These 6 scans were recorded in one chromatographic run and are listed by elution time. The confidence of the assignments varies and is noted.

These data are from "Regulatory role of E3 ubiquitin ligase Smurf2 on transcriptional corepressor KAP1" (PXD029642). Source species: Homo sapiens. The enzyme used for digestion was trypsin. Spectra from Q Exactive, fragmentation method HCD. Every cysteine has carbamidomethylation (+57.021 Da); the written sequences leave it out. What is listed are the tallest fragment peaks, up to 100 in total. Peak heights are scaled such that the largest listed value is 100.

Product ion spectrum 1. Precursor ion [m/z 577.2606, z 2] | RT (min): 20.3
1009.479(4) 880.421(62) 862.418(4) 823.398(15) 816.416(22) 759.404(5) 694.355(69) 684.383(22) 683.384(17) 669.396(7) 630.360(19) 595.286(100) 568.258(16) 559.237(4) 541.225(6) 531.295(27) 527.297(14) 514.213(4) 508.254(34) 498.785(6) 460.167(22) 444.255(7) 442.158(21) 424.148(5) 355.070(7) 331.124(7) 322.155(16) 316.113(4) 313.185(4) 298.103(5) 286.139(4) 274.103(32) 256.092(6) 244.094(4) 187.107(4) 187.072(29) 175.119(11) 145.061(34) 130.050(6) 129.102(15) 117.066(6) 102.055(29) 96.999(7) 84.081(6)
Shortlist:
- SGEGEVSGLM[+31.9898]R - fairly confident, 85%
Matched peaks: 102.06 is imm. E; 117.07 is a(2); 145.06 is b(2); 175.12 is y(1); 187.07 is int. GE; 187.11 is int. VS; 244.09 is int. GEG; 256.09 is b(3)-H2O; 274.10 is b(3); 286.14 is int. GEV; 298.10 is int. EGE-H2O; 316.11 is int. EGE; 331.12 is b(4); 442.16 is b(5)-H2O; 460.17 is b(5); 508.25 is y(4); 541.23 is b(6)-H2O; 559.24 is b(6); 568.26 is p-H2O(2+); 595.29 is y(5); 694.36 is y(6); 823.40 is y(7); 862.42 is y(8)-H2O; 880.42 is y(8)

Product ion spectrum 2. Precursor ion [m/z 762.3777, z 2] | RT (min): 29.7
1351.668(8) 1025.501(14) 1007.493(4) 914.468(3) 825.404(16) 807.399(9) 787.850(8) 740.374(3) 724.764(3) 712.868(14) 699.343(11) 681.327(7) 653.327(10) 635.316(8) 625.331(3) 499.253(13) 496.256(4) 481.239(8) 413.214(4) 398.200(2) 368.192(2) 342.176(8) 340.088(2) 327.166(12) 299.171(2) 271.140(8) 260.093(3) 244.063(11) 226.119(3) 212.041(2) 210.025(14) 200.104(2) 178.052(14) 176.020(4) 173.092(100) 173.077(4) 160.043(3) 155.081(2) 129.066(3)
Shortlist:
- GAAAAATGQPGTAPAGTPG - fairly confident, 90%
Matched peaks: 129.07 is b(2); 155.08 is y(2)-H2O; 173.09 is y(2); 200.10 is b(3); 226.12 is int. QP; 271.14 is b(4); 327.17 is int. PGTA; 342.18 is b(5); 413.21 is b(6); 481.24 is y(6)-H2O; 496.26 is b(7)-H2O; 499.25 is y(6); 653.33 is y(8)-H2O; 681.33 is b(9)-H2O; 699.34 is b(9); 807.40 is y(10)-H2O; 825.40 is y(10); 1007.49 is b(13)-H2O; 1025.50 is b(13); 1351.67 is b(17)

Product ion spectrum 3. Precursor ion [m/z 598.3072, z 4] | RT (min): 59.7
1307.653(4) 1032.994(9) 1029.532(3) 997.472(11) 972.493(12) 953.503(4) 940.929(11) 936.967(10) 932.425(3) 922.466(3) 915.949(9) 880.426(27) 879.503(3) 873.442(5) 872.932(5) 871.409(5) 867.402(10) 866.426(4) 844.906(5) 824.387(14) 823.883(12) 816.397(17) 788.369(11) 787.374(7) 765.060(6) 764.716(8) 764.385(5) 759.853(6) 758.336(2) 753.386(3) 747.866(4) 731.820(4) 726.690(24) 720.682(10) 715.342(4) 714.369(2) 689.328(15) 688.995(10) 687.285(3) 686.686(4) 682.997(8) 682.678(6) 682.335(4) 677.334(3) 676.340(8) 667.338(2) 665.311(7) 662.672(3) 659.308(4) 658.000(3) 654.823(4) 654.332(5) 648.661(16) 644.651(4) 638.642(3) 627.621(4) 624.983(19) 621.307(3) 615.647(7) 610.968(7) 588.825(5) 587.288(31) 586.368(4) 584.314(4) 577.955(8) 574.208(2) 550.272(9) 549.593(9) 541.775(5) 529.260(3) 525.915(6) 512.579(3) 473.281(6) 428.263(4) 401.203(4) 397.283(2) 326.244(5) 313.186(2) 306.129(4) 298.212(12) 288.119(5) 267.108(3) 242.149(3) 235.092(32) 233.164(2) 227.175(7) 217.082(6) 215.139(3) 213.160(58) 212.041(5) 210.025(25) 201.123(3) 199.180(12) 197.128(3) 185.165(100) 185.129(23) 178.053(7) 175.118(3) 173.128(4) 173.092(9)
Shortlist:
- VLLALFCHEPCRPLHQLATD - confident, 99%
Matched peaks: 185.17 is a(2); 213.16 is b(2); 217.08 is y(2)-H2O; 235.09 is y(2); 288.12 is y(3)-H2O; 298.21 is int. LLA; 306.13 is y(3); 313.19 is int. QLA; 326.24 is b(3); 397.28 is b(4); 401.20 is y(4)-H2O; 529.26 is y(5)-H2O; 574.21 is int. FCHE; 627.62 is y(15)(3+); 654.33 is y(11)(2+); 658.00 is b(16)(3+); 665.31 is y(16)(3+); 689.00 is y(17)(3+); 689.33 is y(17)(3+) 13C; 726.69 is y(18)(3+); 764.39 is y(19)(3+); 764.72 is y(19)(3+) 13C; 787.37 is y(13)(2+); 867.40 is y(14)(2+); 922.47 is b(15)(2+); 932.43 is y(15)-NH3(2+); 940.93 is y(15)(2+); 997.47 is y(16)(2+); 1032.99 is y(17)(2+); 1307.65 is y(11)

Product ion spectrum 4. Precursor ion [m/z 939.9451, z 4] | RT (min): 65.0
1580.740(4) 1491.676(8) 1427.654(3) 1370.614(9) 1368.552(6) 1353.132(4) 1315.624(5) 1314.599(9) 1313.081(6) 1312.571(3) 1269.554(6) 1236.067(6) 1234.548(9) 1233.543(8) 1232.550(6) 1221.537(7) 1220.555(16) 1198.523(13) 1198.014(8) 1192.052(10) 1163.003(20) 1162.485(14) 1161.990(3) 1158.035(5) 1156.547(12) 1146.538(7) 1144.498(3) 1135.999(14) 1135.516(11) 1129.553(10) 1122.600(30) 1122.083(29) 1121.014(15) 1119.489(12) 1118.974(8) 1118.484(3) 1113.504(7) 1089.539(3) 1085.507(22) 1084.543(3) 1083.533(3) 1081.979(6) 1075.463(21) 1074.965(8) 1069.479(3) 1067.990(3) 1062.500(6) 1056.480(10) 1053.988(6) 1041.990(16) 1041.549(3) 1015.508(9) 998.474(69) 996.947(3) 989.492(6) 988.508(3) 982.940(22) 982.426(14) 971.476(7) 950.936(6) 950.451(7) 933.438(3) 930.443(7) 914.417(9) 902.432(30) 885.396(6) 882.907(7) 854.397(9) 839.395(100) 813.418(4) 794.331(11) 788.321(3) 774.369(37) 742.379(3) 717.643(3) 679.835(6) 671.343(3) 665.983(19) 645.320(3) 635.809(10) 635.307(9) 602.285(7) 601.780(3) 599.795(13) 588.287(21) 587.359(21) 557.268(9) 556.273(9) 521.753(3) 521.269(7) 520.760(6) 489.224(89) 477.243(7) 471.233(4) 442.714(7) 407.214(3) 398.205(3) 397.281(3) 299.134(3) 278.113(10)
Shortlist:
- YNPVLNDSQKTHENNEDDGVLGWNIQWVPCGR at M+2 - leaning, 80%
Matched peaks: 278.11 is b(2); 471.23 is int. LGWN; 489.22 is y(4); 588.29 is y(5); 774.37 is y(6); 885.40 is b(8)-H2O; 902.43 is y(7); 933.44 is b(16)-H2O(2+); 998.47 is y(8)-NH3; 1015.51 is y(8); 1056.48 is b(27)(3+); 1129.55 is y(9); 1135.52 is b(20)(2+); 1192.05 is b(21)(2+); 1220.56 is b(22)(2+); 1315.62 is y(10); 1370.61 is b(24)(2+)

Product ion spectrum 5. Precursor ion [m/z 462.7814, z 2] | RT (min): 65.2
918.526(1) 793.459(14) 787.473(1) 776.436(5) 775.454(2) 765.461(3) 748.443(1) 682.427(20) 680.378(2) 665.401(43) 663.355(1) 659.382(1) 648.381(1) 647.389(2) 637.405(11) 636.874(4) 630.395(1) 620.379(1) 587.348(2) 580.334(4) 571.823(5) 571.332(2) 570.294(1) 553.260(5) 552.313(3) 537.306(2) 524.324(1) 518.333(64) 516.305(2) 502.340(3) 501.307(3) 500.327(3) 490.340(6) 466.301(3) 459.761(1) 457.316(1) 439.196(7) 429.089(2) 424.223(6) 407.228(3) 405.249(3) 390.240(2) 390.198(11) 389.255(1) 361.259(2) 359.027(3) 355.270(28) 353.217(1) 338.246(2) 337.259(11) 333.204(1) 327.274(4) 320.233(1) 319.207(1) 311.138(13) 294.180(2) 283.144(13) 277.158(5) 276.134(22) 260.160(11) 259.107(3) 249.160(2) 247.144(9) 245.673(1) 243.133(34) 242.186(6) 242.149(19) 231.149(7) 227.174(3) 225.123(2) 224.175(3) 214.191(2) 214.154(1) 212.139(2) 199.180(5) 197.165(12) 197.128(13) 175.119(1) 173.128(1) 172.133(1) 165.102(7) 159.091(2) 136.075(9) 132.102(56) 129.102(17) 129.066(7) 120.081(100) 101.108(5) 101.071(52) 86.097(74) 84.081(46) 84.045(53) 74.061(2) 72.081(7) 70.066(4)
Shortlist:
- KLIYFQL - confident, 98%
Matched peaks: 84.05 is imm. Q-NH3; 84.08 is imm. K-NH3; 86.10 is imm. L/I; 101.07 is imm. Q; 101.11 is a(1); 120.08 is imm. F; 132.10 is y(1); 136.08 is imm. Y; 199.18 is int. LI-CO; 214.19 is a(2); 224.18 is b(2)-H2O; 227.17 is int. LI; 242.15 is y(2)-H2O; 242.19 is b(2); 243.13 is y(2)-NH3; 260.16 is y(2); 276.13 is int. FQ; 283.14 is int. YF-CO; 311.14 is int. YF; 327.27 is a(3); 333.20 is b(5)(2+); 337.26 is b(3)-H2O; 338.25 is b(3)-NH3; 355.27 is b(3); 390.20 is y(3)-NH3; 390.24 is int. LIY; 407.23 is y(3); 424.22 is int. IYF; 439.20 is int. YFQ; 490.34 is a(4); 500.33 is b(4)-H2O; 501.31 is b(4)-NH3; 518.33 is b(4); 537.31 is int. LIYF; 553.26 is y(4)-NH3; 570.29 is y(4); 637.41 is a(5); 647.39 is b(5)-H2O; 665.40 is b(5); 765.46 is a(6); 775.45 is b(6)-H2O; 776.44 is b(6)-NH3; 793.46 is b(6)

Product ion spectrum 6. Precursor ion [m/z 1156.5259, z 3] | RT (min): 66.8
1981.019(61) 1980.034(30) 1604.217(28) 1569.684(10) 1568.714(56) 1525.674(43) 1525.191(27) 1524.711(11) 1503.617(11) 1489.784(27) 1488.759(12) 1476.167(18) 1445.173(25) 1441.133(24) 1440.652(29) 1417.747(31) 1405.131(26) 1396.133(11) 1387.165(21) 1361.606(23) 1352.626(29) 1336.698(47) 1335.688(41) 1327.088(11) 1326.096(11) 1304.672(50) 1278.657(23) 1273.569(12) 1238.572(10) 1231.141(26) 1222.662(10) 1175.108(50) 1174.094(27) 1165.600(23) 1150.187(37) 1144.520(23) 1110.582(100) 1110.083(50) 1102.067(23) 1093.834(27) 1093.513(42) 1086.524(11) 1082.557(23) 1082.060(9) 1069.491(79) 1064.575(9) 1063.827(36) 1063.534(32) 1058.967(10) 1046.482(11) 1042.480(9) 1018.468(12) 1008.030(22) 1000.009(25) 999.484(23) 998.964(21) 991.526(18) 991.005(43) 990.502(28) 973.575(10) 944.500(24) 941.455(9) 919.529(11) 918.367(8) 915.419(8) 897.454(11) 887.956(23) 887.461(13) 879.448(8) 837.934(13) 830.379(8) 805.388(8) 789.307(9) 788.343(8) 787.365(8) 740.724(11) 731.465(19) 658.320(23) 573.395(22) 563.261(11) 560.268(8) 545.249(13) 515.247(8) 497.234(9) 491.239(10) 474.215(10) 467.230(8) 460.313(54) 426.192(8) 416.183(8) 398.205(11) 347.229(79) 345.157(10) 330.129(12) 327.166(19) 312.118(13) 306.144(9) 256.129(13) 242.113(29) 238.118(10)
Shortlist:
- RGSDELFSTCVTN[+0.9840]GPFIM[+15.9949]SSNSASAANGNDSKK at M+1 - doubtful, 30%
Matched peaks: 416.18 is b(4); 497.23 is b(9)(2+); 658.32 is b(6); 787.37 is b(7)-H2O; 788.34 is b(7)-NH3; 805.39 is b(7); 1058.97 is b(19)(2+); 1150.19 is p-H2O(3+); 1238.57 is b(23)(2+); 1273.57 is b(24)-NH3(2+); 1396.13 is y(27)-H2O(2+); 1405.13 is y(27)(2+); 1525.67 is b(14)